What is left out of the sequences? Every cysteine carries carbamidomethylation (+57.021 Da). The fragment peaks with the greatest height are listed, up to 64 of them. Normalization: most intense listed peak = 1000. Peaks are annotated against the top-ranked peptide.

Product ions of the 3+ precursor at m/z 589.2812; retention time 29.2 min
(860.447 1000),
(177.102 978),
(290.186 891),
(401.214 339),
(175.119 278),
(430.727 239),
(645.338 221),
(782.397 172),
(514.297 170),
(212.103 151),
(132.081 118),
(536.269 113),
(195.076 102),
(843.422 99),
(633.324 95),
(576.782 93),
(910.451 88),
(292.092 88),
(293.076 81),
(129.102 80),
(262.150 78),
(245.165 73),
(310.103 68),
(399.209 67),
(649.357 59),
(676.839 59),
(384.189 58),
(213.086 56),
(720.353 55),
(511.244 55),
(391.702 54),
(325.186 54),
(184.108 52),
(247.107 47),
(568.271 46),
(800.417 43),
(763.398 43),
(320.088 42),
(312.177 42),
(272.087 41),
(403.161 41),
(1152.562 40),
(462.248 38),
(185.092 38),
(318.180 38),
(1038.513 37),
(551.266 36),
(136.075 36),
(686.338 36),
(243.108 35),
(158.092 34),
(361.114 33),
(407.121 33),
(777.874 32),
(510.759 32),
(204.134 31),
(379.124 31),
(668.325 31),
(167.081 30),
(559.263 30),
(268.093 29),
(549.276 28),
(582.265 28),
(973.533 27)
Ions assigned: 175.119: y_1 | 401.214: y_3 | 514.297: y_4 | 645.338: y_5 | 782.397: y_6 | 391.702: y_6++ | 910.451: y_7 | 1038.513: y_8 | 1152.562: y_9 | 576.782: y_9++ | 633.324: y_10++ | 676.839: y_11++ | 720.353: y_12++ | 777.874: y_13++ | 551.266: y_14+++ | 212.103: b_2 | 158.092: y_1-NH3 | 384.189: y_3-NH3 | 510.759: y_8-H2O++ | 511.244: y_8-NH3++ | 568.271: y_9-NH3++ | 668.325: y_11-NH3++ | 195.076: b_2-NH3 | 310.103: b_3-NH3 | 184.108: a_2
Peptide call: NPDSSLNQQHMLPER (99%)
Modified residues: none | Elemental formula: C72H116N24O26S | Calculated monoisotopic mass: 1764.8213 Da | Precursor error: +0.2 ppm | Matched intensity: 33% | Organism: Escherichia coli | Residues whose order the peaks leave open: P13-E14

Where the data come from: Taxonomy: Escherichia coli. The sample was digested using trypsin. Measured on Q Exactive (HCD).